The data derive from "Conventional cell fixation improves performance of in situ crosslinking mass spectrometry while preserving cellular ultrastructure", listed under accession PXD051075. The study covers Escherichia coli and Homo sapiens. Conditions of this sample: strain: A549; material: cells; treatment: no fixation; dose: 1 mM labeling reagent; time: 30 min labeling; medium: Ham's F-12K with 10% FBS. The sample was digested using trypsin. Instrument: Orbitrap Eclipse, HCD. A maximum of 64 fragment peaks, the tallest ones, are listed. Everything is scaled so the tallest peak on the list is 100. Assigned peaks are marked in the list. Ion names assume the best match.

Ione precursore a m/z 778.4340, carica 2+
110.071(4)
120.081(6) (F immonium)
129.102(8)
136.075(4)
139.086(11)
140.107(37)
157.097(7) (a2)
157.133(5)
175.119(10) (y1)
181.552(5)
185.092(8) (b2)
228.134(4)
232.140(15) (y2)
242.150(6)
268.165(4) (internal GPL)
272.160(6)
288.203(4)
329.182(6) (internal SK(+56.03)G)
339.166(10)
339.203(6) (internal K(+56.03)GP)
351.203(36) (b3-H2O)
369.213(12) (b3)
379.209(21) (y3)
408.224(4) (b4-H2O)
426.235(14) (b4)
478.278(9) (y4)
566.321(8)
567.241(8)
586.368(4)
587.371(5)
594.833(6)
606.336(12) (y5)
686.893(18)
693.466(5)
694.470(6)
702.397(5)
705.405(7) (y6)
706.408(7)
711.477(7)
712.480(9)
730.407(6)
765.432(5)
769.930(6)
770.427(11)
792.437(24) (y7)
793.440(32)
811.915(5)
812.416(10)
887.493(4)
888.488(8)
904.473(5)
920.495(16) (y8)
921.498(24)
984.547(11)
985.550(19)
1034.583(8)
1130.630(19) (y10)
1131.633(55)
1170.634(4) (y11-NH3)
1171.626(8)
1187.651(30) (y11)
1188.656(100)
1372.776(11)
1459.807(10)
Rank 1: PSK(+56.03)GPLQSVQVFGR - 90%
Theoretical neutral mass: 1554.8518 Da; Intensity explained: 34%; Backbone bonds with an ion: 11 of 13; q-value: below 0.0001; Species: Homo sapiens; Precursor neutral mass: 1554.853 Da; Order not fixed by the main ion series: P1-S2, P5-L6